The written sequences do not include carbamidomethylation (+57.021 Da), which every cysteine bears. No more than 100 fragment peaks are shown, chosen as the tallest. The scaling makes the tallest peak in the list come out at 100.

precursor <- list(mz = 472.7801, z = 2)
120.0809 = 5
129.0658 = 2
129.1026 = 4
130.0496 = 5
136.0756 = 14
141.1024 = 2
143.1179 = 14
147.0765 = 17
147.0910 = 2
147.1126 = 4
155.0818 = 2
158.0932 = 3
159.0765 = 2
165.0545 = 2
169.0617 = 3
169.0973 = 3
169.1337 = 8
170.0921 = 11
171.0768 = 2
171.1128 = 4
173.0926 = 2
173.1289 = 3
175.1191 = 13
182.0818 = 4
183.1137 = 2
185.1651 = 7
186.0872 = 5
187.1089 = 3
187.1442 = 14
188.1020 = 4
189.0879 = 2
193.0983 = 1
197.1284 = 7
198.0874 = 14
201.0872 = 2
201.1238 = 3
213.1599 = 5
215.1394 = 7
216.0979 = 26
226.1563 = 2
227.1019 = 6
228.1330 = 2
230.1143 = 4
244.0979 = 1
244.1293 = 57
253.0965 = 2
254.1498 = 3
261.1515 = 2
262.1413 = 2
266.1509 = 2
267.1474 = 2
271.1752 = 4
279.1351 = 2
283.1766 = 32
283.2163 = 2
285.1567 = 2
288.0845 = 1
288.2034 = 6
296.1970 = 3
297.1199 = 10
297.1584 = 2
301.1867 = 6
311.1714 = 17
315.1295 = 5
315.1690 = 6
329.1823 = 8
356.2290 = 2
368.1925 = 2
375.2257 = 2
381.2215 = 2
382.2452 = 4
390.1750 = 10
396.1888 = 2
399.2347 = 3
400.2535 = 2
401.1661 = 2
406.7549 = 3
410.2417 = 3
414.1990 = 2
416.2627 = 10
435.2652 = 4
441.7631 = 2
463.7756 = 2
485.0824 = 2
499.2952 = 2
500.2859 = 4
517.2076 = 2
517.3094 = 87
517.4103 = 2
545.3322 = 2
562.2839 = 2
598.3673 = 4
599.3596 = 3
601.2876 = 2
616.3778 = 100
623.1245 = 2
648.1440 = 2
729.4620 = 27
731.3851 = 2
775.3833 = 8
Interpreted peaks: y1-NH3 (158.0932); internal-GT (159.0765); internal-VT-CO (173.1289); y1 (175.1191); internal-VT-H2O (183.1137); internal-LV-CO (185.1651); internal-TL-CO (187.1442); a3 (188.1020); internal-TL-H2O (197.1284); b3-H2O (198.0874); internal-VT (201.1238); internal-LV (213.1599); internal-TL (215.1394); b3 (216.0979); internal-TQ (230.1143); y2-NH3 (271.1752); y2 (288.2034); a4 (301.1867); b4-H2O (311.1714); b4 (329.1823); y6-H2O++ (356.2290); y3-NH3 (399.2347); y7-H2O++ (406.7549); b5-H2O (410.2417); y3 (416.2627); y8-H2O++ (435.2652); parent-H2O++ (463.7756); y4-H2O (499.2952); y4-NH3 (500.2859); y4 (517.3094); y5-H2O (598.3673); y5 (616.3778); y6 (729.4620)
Top hit: GGTLVTQLR [very high, 99%]
PTMs: none; Precursor error: +0.6 ppm; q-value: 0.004; From protein: Cadherin-related family member 5 (CDHR5, Q9HBB8); Position in protein: 101-109; Peptide ends: one end was not made by the enzyme

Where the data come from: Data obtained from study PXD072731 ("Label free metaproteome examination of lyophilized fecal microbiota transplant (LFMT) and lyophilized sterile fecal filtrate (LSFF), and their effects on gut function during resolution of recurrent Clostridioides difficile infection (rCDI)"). The sample was sourced from Homo sapiens. Metaproteomics of stool from recurrent Clostridioides difficile infection patients treated with lyophilized fecal microbiota transplant (LFMT) or lyophilized sterile fecal filtrate (LSFF), at baseline and 24 weeks after treatment. The investigational products themselves were also compared, split into soluble and insoluble fractions. The runs here appear to be the investigational product fractions. The peptides come from proteins digested with trypsin. Recorded with HCD fragmentation (instrument: Orbitrap Exploris 480).